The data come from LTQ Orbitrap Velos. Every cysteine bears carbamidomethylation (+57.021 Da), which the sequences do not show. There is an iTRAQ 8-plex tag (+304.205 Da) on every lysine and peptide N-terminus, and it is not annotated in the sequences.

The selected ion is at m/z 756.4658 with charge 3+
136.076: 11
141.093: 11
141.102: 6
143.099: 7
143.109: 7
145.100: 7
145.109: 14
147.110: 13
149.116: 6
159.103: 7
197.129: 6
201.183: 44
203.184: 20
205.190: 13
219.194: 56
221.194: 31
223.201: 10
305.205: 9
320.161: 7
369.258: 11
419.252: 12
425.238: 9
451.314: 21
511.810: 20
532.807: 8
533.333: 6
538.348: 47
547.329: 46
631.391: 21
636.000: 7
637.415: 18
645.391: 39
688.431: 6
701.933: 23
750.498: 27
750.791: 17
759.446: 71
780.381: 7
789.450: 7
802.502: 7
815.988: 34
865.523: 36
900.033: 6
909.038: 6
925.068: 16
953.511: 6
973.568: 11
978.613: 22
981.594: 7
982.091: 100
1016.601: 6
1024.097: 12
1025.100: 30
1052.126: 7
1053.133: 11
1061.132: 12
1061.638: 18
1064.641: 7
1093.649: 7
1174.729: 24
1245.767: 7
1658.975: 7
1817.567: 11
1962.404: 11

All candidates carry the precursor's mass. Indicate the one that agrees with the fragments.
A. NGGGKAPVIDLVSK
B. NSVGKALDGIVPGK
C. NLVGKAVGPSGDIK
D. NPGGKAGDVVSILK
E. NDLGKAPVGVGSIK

A, NGGGKAPVIDLVSK.

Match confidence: very strong
Identified fragments: 197.13 [int PV], 419.25 [b1+], 425.24 [int PVID], 451.31 [y1+], 511.81 [b5++], 538.35 [y2+], 547.33 [b6++], 637.42 [y3+], 645.39 [b8++], 701.93 [b9++], 750.50 [y4+], 750.79 [parent-NH3+++], 759.45 [b10++], 815.99 [b11++], 865.52 [y5+], 900.03 [b13-H2O++], 909.04 [b13++], 925.07 [y13++], 978.61 [y6+], 1093.65 [b6+], 1174.73 [y8+], 1245.77 [y9+]